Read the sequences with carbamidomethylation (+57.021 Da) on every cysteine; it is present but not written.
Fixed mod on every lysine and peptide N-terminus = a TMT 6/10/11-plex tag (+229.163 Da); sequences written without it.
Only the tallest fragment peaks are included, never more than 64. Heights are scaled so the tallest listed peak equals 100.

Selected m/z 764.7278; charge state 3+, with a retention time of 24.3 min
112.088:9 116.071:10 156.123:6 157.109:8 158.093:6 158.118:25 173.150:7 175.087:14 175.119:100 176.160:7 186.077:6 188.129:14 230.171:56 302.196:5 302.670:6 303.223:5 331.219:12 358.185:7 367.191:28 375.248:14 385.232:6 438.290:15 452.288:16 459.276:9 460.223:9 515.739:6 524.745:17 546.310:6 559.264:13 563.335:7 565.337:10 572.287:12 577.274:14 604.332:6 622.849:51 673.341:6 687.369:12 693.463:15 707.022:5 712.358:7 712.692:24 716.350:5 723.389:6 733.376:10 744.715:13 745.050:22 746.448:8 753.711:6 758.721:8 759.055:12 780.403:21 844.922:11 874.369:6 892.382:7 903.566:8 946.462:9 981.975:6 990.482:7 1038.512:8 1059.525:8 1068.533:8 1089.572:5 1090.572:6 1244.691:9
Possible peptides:
#1 TQSKPEDEADEW(+15.99)ARR: favoured, 70%
Neutral mass: 2291.162 Da
Matched peaks:
112.09  R-NH3 immonium
157.11  y1-H2O
158.09  y1-NH3
175.12  y1
230.17  whole tag
302.67  y4 2+
303.22  a1
331.22  b1
358.19  y5-H2O 2+
367.19  y5 2+
385.23  y3-NH3
452.29  b4 2+
459.28  b2
460.22  y7 2+
515.74  y8-H2O 2+
524.75  y8 2+
546.31  b3
559.26  int EW(+15.99)AR
565.34  b6 2+
604.33  y4
622.85  b7 2+
687.37  b8 2+
716.35  y5-NH3
733.38  y5
758.72  precursor-H2O 3+
759.06  precursor-NH3 3+
780.40  b10 2+
844.92  b11 2+
903.57  b4
1059.53  b14 2+
1244.69  b7

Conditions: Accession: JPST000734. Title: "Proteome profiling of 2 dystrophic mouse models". organism=Mus musculus. Sample conditions: strain: C57BL/6 background; material: tibialis anterior muscle; health: mixed: healthy and Duchenne muscular dystrophy models; time: 16 weeks of age; multiplexed genotypes: wild type, mdx, mdx52 (3 mice each); fraction: IEF fraction 57. Proteolytic enzyme: trypsin. MS instrument: Q Exactive | fragmentation: HCD.